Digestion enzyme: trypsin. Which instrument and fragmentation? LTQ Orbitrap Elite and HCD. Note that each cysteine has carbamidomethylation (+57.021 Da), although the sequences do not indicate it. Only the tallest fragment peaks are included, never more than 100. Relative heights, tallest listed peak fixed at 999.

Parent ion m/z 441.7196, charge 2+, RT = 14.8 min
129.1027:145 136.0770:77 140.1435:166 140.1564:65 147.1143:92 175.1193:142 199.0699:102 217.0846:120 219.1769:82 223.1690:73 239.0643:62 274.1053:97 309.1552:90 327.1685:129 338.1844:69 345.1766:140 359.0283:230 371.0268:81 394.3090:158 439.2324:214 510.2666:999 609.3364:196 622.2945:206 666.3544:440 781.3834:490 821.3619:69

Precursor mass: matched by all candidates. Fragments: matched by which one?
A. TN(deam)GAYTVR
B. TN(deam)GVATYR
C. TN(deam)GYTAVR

Chosen: B (TN(deam)GVATYR).

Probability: 99%
Explained peaks: {"175.1193": "y1+ +R", "338.1844": "y2+ +Y", "439.2324": "y3+ +T", "510.2666": "y4+ +A", "609.3364": "y5+ +V", "666.3544": "y6+ +G", "781.3834": "y7+ +N(deam)", "217.0846": "b2+ +TN(deam)", "274.1053": "b3+ +G", "199.0699": "b2-H2O+", "136.0770": "imm Y"}